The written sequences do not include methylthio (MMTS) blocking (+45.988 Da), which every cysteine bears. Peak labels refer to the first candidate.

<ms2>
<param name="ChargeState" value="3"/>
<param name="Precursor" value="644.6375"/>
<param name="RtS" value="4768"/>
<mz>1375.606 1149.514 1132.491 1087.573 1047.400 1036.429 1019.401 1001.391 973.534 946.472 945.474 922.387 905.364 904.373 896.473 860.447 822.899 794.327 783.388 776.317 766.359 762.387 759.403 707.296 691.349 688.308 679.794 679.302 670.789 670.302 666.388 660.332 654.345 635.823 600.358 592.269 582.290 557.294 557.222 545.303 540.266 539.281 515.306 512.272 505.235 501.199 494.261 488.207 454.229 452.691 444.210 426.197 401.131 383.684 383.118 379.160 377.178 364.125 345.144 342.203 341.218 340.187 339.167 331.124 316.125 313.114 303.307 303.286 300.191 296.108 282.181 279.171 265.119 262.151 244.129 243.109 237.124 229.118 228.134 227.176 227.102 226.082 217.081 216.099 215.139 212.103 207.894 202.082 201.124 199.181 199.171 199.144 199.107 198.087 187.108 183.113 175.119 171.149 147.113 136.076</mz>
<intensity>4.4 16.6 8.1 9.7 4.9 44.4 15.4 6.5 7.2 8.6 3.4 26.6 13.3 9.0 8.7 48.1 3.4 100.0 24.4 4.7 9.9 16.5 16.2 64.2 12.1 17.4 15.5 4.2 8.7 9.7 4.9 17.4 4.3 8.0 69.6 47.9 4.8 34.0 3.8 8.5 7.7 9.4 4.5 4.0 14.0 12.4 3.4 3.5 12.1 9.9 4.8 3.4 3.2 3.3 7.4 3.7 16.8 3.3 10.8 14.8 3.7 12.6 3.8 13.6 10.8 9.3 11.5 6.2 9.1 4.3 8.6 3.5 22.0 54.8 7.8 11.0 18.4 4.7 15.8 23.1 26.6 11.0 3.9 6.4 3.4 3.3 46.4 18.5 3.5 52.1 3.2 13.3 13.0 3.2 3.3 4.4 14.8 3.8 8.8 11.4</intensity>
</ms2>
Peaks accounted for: y1 (175.119); y2 (262.151); y3 (377.178); y4 (505.235); y5 (592.269); y6 (707.296); y7 (794.327); y8 (922.387); y9 (1036.429); y10 (1149.514); y12 (1375.606); y12^2 (688.308); b2 (227.176); b3 (342.203); b5 (557.294); b6 (654.345); b7 (783.388); b8 (896.473); y4-NH3 (488.207); y6-H2O^2 (345.144); y7-H2O (776.317); y8-H2O (904.373); y8-NH3 (905.364); y8-H2O^2 (452.691); y9-NH3 (1019.401); y10-NH3 (1132.491); y12-H2O^2 (679.302); y12-NH3^2 (679.794); b5-H2O (539.281); b5-NH3 (540.266); b7-NH3 (766.359); a2 (199.181); TN-H2O internal (198.087); PE-CO internal (199.107); LD-CO internal (201.124); NP internal (212.103); TN internal (216.099); DT internal (217.081); PE internal (227.102); IN internal (228.134); LD internal (229.118); NQ internal (243.109); DTN-H2O internal (313.114); DTN internal (331.124); PEI internal (340.187); LDTN internal (444.210); NPEI internal (454.229); PEINQ internal (582.290)
Best candidate: LLDTNPEINQSDSQDSR
Conf.: 0.99
Other candidates: none
PTMs: none
Monoisotopic mass: 1930.8868 Da
Error: +2.0 ppm
Share of listed intensity explained: 61%
Bonds covered: 14 of 16
Source protein: E3 ubiquitin-protein ligase TRIP12 (Trip12, G5E870)
Position in protein: 1598-1614
Protein's organism: Mus musculus
Residues whose order the peaks leave open: T4-N5

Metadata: Organism of origin: Mus musculus. Recorded for this sample: strain: TSGFP trophoblast stem cell line; material: trophoblast stem cells; genotype: Tbl1x-3xFlag overexpression; treatment: PD0325901; dose: 3 µM; extract: anti-FLAG co-immunoprecipitation of nuclear extract, on-bead digest; method: Q Exactive HF. Proteolytic enzyme: trypsin. MS2 fragmentation method: HCD.